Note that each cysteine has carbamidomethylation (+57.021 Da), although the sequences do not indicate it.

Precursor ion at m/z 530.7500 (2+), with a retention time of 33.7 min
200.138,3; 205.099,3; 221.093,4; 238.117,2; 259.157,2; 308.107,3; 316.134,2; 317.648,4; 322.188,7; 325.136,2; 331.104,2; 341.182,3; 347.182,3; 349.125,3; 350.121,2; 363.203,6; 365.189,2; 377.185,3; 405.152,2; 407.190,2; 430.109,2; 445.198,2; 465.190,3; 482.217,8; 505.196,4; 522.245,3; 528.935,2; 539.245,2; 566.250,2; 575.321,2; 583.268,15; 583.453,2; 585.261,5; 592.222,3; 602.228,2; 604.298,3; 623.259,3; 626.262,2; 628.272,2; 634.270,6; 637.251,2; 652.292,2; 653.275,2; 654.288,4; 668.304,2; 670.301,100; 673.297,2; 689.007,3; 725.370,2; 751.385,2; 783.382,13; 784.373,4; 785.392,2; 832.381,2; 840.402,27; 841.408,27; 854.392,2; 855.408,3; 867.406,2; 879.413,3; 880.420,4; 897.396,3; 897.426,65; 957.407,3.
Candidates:
  YGGISTCFR (confident, 99%)
Modified residues: only the fixed ones
Monoisotopic mass: 1059.4808 Da
Precursor error: +4.4 ppm
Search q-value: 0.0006
Residues the ladder does not order: F8-R9
Identified fragments: 670.301 [y5], 897.426 [y8], 841.408 [y7 isotope], 840.402 [y7], 583.268 [y4], 783.382 [y6], 482.217 [y3], 322.188 [y2], 221.093 [b2], 308.107 [int. CF], 465.190 [y3-17], 522.245 [precursor-17(2+)], 879.413 [y8-18], 566.250 [y4-17], 652.292 [y5-18], 653.275 [y5-17]

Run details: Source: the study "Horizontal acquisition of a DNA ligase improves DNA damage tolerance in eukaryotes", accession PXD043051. This one is from Adineta vaga. Experimental condition: material: whole animal soluble protein extract. Digestion enzyme: trypsin. Recorded on timsTOF Pro.